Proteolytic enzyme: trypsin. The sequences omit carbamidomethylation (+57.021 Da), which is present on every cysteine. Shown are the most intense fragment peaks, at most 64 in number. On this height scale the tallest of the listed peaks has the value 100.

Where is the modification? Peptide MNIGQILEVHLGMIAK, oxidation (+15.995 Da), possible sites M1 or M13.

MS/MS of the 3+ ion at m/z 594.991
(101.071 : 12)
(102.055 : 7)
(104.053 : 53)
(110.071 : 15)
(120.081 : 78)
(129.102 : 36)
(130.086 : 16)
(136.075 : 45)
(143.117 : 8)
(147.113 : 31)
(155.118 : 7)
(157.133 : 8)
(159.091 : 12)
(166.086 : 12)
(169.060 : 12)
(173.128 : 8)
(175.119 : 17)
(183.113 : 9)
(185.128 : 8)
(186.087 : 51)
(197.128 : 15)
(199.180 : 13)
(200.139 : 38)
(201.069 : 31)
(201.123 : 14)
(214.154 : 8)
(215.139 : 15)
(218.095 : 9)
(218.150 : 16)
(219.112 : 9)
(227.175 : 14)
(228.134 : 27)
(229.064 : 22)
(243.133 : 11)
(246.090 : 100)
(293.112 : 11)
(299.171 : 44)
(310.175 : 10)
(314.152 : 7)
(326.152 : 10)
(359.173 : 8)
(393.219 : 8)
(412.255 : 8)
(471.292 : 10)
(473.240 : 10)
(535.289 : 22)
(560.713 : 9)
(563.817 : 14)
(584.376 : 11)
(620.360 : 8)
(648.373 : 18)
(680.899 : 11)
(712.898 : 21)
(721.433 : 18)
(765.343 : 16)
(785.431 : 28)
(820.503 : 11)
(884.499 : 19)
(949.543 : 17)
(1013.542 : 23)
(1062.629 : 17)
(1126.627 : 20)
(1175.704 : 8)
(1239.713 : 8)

Ion evidence (b2 at 246.090, y7 at 785.431 and y9 at 1013.542) fits M13, not M1. The site is M13: MNIGQILEVHLGM(ox)IAK.

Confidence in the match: high
Peak annotations: 147.11 -> y1; 218.15 -> y2; 535.29 -> y5; 648.37 -> y6; 785.43 -> y7; 393.22 -> y7++; 884.50 -> y8; 1013.54 -> y9; 1126.63 -> y10; 563.82 -> y10++; 1239.71 -> y11; 620.36 -> y11++; 712.90 -> y13++; 246.09 -> b2; 359.17 -> b3; 129.10 -> y1-H2O; 130.09 -> y1-NH3; 200.14 -> y2-H2O; 201.12 -> y2-NH3; 471.29 -> y5-CH4SO; 584.38 -> y6-CH4SO; 721.43 -> y7-CH4SO; 820.50 -> y8-CH4SO; 949.54 -> y9-CH4SO; 1062.63 -> y10-CH4SO; 1175.70 -> y11-CH4SO; 680.90 -> y13-CH4SO++; 229.06 -> b2-NH3; 218.10 -> a2; 299.17 -> internal-IGQ; 412.26 -> internal-IGQI; 101.07 -> imm. Q; 102.06 -> imm. E; 104.05 -> imm. M; 110.07 -> imm. H